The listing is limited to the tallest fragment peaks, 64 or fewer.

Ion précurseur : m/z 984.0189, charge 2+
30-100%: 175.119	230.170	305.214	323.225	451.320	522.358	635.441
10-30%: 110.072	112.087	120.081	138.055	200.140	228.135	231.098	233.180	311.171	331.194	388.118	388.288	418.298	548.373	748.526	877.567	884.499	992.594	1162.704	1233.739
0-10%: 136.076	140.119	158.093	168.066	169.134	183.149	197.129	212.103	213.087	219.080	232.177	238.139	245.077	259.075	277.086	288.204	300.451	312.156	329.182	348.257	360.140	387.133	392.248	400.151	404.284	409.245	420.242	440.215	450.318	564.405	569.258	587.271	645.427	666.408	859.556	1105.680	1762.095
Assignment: NLTEEM(ox)AGLDEIIAK(tmtpro)
Probability: 99%
Competing matches: none close
Bonds covered: 12 of 14
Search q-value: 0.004
Residues whose order the peaks leave open: N1-L2
Annotated peaks:
m/z 451.32: y_1
m/z 522.36: y_2
m/z 635.44: y_3
m/z 748.53: y_4
m/z 877.57: y_5
m/z 992.59: y_6
m/z 1105.68: y_7
m/z 1162.70: y_8
m/z 1233.74: y_9
m/z 228.14: b_2
m/z 329.18: b_3
m/z 587.27: b_5
m/z 859.56: y_5-H2O
m/z 311.17: b_3-H2O
m/z 312.16: b_3-NH3
m/z 440.22: b_4-H2O
m/z 569.26: b_5-H2O
m/z 200.14: a_2
m/z 213.09: TE-H2O internal
m/z 219.08: M(ox)A internal
m/z 231.10: TE internal
m/z 245.08: DE internal
m/z 259.08: EM(ox)-H2O internal
m/z 277.09: EM(ox) internal
m/z 360.14: TEE internal
m/z 305.21: cleaved tag

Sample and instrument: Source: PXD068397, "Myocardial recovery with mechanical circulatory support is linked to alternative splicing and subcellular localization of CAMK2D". The sample analysed here came from Homo sapiens. The digest was prepared with trypsin. Measurements were performed with Q Exactive HF-X as the instrument. Fragment m/z values are singly charged equivalents where a charge could be assigned, and as recorded otherwise.